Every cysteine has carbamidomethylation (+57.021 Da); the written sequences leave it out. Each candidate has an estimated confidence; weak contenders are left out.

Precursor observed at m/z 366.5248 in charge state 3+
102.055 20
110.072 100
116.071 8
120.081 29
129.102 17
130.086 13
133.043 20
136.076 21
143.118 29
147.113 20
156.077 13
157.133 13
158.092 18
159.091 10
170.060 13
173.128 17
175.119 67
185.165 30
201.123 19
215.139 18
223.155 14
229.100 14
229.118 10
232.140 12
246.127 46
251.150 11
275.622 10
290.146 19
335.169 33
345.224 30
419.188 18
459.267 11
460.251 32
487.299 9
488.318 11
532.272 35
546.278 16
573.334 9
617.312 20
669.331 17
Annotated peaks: 175.119 y1 | 290.146 y2 | 419.188 y3 | 532.272 y4 | 669.331 y5 | 335.169 y5++ | 229.118 b2 | 158.092 y1-NH3 | 201.123 a2 | 102.055 E immonium | 110.072 H immonium
Top hit: VESLHIEDR
P(correct): 0.99
Elemental formula: C46H76N14O17
Calculated monoisotopic mass: 1096.5513 Da
Precursor mass error: +1.2 ppm
Intensity explained: 41%
Source protein: Uncharacterized FAD-dependent dehydrogenase (Synpcc7942_1262, Q31NS7)
Residues: 233-241
Organism: Synechococcus elongatus
Precursor neutral mass: 1096.553 Da
Residues whose order the peaks leave open: V1-E2, S3-L4

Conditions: The analysed material came from Synechococcus elongatus PCC 7942 = FACHB-805. Recorded for this sample: strain: PCC 7942; material: isolated thylakoid membranes; genotype: wild type; medium: BG11; treatment: growth light (40 µmol photons m-2 s-1); time: 14 days. Cleavage enzyme: trypsin. What were the spectra measured on? Q Exactive.